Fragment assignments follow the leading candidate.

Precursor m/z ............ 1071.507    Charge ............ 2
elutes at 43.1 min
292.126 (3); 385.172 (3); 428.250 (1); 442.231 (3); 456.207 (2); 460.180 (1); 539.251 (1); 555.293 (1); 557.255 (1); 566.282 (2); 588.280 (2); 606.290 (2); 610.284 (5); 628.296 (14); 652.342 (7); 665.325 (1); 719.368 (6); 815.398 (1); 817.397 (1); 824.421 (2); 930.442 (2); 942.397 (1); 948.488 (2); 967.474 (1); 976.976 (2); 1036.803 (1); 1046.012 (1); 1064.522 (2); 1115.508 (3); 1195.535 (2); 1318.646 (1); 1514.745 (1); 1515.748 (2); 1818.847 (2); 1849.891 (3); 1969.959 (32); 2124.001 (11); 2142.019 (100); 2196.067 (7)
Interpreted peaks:
y4 555.29
y5 652.34
y6 815.40
y7 930.44
y11 1318.65
y13 1514.75
y18 1969.96
b5 442.23
b6 557.26
b7 628.30
b9 824.42
y18-NH3 2+ 976.98
b6-H2O 539.25
b7-H2O 610.28
int(PTAD) 385.17
int(PTADA) 456.21
y13 iso1 1515.75
Peptide matches: {"ATPTADAPVTSTVDYPFFNK": "probable"}
Intensity explained: 34%
Protein: Cytochrome c domain-containing protein (SAMN05444388_10530, A0A1M5NKY4)
Residues: 156-175
Species: Flavobacterium johnsoniae
Observed mass: 2140.999 Da
Order taken from the database: A1-T2, P3-A5, P8-V9, T10-V13, F17-K20

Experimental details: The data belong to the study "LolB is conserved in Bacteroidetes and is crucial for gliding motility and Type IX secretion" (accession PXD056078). Sample organism: Flavobacterium johnsoniae. Outer membrane fractions of Flavobacterium johnsoniae wild type and lolA1 or lolB1 deletion strains grown in rich CYE medium were compared by label-free proteomics. The aim was to see which outer membrane proteins and lipoproteins, especially gliding and Type IX secretion components, depend on LolA1 and LolB1. Proteins were cut into peptides with trypsin. Instrument used: timsTOF Pro.